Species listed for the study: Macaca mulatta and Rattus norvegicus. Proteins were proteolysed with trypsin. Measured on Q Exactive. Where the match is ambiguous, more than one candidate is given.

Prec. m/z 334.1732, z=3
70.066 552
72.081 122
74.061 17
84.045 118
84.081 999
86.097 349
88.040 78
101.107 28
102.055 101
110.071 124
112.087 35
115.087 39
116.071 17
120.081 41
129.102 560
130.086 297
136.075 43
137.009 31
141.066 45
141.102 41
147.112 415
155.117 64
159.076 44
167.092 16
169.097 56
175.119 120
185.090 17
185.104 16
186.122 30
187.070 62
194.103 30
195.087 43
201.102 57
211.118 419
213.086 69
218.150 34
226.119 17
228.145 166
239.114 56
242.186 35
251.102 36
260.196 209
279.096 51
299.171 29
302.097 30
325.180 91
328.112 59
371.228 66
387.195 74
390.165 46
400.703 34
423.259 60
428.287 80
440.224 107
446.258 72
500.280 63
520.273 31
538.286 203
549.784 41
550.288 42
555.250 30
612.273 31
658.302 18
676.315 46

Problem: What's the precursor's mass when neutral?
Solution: Applying (m/z − 1.00728) × 3 yields 999.498 Da.

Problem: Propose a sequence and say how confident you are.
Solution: ARPDDGELK (confidence 99%)

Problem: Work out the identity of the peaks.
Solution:
P immonium: 70.066
y1++: 74.061
E-H2O immonium: 84.045
K-NH3 immonium: 84.081
L/I immonium: 86.097
D immonium: 88.040
K immonium: 101.107
E immonium: 102.055
R-NH3 immonium: 112.087
y1-H2O: 129.102
y1-NH3: 130.086
y1: 147.112
GE-CO internal: 159.076
PD-CO internal: 185.090
GE internal: 187.070
b2-NH3: 211.118
PD internal: 213.086
b2: 228.145
y2-H2O: 242.186
y2: 260.196
DGE internal: 302.097
PDD internal: 328.112
y3-H2O: 371.228
b4: 440.224
y4: 446.258
b5: 555.250
b6: 612.273
y6-H2O: 658.302
y6: 676.315

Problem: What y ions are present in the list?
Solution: y1, y2, y4 and y6.

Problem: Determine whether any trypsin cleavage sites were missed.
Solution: Zero missed sites.

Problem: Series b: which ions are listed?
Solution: b2, b4, b5 and b6.

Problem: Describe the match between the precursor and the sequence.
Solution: Against the calculated m/z of 334.1735, the error is -0.8 ppm.